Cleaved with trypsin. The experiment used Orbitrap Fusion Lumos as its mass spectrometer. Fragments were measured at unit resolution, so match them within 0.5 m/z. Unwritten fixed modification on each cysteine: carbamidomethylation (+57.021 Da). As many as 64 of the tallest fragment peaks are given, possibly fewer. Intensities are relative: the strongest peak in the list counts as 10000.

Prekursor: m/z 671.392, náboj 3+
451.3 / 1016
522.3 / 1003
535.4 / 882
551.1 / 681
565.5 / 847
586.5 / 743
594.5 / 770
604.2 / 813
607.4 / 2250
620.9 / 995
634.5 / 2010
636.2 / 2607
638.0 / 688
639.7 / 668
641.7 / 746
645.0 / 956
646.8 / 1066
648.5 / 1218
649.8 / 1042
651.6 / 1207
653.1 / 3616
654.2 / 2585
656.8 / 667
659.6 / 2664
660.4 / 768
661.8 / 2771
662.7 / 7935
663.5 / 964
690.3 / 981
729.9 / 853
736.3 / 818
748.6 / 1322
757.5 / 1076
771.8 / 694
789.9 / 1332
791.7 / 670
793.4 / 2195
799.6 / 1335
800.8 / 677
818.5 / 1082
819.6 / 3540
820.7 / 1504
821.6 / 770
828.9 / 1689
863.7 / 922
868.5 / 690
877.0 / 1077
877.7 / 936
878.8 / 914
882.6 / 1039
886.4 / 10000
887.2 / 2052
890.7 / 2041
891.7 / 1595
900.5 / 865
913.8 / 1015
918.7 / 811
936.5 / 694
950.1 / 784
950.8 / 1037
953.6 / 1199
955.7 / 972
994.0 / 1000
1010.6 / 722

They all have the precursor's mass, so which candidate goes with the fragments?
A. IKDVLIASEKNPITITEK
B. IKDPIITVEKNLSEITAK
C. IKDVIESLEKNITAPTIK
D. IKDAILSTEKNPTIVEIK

Select D (IKDAILSTEKNPTIVEIK). Totals of matched b and y ions: 6 for A, 4 for B, 4 for C and 11 for D.

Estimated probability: 0.99
Fragment matches: 886.4 is y16++ | 819.6 is y15-H2O++ | 607.4 is b11++ | 799.6 is y7 | 877.0 is b16++ or y16-H2O++ | 950.1 is y17++ | 800.8 is y7 isotope